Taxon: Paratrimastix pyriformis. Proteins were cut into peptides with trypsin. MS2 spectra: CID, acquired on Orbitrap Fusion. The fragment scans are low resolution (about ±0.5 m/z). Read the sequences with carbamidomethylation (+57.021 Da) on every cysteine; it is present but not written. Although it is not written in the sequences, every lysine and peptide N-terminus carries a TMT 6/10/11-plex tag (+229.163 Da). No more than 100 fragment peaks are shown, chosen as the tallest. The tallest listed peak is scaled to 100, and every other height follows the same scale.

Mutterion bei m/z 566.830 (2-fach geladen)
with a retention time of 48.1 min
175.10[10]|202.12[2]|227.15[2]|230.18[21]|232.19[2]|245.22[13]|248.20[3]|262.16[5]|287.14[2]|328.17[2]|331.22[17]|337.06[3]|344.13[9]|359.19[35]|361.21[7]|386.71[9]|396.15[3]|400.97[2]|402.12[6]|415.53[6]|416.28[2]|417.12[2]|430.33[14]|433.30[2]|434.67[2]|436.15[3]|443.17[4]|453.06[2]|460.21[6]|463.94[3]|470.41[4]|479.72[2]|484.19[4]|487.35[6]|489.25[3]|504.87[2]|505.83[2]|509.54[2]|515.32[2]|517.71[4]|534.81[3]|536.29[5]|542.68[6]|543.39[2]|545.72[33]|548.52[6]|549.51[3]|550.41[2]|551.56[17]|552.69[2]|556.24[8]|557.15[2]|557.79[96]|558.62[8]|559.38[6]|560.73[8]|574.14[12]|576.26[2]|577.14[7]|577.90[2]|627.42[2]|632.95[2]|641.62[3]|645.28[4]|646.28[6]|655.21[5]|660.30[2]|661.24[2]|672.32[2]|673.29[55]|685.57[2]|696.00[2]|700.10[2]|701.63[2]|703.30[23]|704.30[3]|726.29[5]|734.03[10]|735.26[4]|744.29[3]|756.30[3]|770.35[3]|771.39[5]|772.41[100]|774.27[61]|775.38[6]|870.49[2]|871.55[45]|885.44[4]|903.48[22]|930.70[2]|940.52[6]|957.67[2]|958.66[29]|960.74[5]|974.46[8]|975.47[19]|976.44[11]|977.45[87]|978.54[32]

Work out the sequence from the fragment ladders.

The 2+ precursor at m/z 566.830 corresponds to a neutral mass of 1131.645 Da.

y ladder from the C-terminus, baseline water + proton = 19.018:
y1 175.10: +156.08 = R
y2 262.16: +87.06 = S
y3 361.21: +99.05 = V
y4 460.21: +99.00 = V
y 646.28: +186.07 = a gap that could be W, or A + D, or E + G, or S + V
y 703.30: +57.02 = G
y 774.27: +70.97 = A
From the last y ion to the intact peptide (MH+): 358.38 = E with the terminal +229.16

Series: b; read from: N-terminus; start: a proton (1.007):
b1 359.19: +358.18 = E with the terminal +229.16
b2 430.33: +71.14 = A
b3 487.35: +57.02 = G
b4 574.14: +86.79 = S
b5 673.29: +99.15 = V
b6 772.41: +99.12 = V
b7 871.55: +99.14 = V
b8 958.66: +87.11 = S
Final b -> MH+ less water: 155.98 = R

The matching sequence is EAGSVVVSR, which has a calculated mass of 1131.645 Da.

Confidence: 99%
Peak assignments:
| m/z | ion |
|---|---|
| 175.10 | y1 |
| 262.16 | y2 |
| 361.21 | y3 |
| 460.21 | y4 |
| 646.28 | y6 |
| 703.30 | y7 |
| 774.27 | y8 |
| 359.19 | b1 |
| 430.33 | b2 |
| 487.35 | b3 |
| 574.14 | b4 |
| 673.29 | b5 |
| 772.41 | b6 |
| 871.55 | b7 |
| 958.66 | b8 |
| 245.22 | y2-NH3 |
| 344.13 | y3-NH3 |
| 556.24 | b4-H2O |
| 940.52 | b8-H2O |
| 331.22 | a1 |
| 557.79 | precursor-H2O++ |
| 557.15 | b4-H2O iso1 |
| 704.30 | y7 iso1 |
| 775.38 | y8 iso1 |